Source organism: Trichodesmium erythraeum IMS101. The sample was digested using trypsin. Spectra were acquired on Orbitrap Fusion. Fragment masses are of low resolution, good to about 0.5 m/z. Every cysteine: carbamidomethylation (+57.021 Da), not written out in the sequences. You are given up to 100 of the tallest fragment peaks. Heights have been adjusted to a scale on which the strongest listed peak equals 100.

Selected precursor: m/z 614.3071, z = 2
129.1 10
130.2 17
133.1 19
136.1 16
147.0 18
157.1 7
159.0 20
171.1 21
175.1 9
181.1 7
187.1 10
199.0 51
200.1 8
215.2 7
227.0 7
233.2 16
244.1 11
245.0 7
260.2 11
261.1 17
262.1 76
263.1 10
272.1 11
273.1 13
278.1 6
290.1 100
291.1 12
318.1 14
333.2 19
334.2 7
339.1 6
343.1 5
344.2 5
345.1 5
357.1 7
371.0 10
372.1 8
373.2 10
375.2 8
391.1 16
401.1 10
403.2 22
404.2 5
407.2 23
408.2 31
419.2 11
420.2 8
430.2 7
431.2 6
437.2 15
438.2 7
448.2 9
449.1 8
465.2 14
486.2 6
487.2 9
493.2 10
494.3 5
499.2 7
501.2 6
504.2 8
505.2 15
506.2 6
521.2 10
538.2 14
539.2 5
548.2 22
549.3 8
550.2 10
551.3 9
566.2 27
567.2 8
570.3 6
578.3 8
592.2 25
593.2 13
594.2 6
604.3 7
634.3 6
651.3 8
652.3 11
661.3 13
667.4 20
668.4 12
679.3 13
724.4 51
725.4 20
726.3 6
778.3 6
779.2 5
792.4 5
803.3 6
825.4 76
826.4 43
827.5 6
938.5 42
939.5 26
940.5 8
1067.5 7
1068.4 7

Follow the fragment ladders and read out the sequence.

Since the precursor at m/z 614.3071 has charge 2+, its neutral mass is 1226.600 Da.

y series from the C-terminal end, starting value H2O + H+ (19.018):
y1 147.0: +128.0 = K/Q
y2 260.2: +113.2 = L/I
y3 407.2: +147.0 = F
y4 570.3: +163.1 = Y
y5 667.4: +97.1 = P
y6 724.4: +57.0 = G
y7 825.4: +101.0 = T
y8 938.5: +113.1 = L/I
y9 1067.5: +129.0 = E
End of the y ladder to MH+: 160.1 = C(+57.02)

Take a proton (1.007) as the start and read the b series from the N-terminus:
b2 290.1: +289.1 = tentatively C(+57.02) + E, order unknown
b3 403.2: +113.1 = L/I
b4 504.2: +101.0 = T

Assigned peptide CEITGPYFIK, theoretical mass 1226.601 Da. The masses do not tell L from I or K from Q, so that choice is not read from the ladders.

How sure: 0.99
Marked peaks:
129.1,y1-H2O
133.1,a1
136.1,immonium Y
147.0,y1
260.2,y2
262.1,a2
272.1,b2-H2O
290.1,b2
375.2,a3
403.2,b3
404.2,b3 isotope
407.2,y3
486.2,b4-H2O
504.2,b4
570.3,y4
667.4,y5
724.4,y6
725.4,y6 isotope
803.3,b7-H2O
825.4,y7
826.4,y7 isotope
938.5,y8
939.5,y8 isotope
1067.5,y9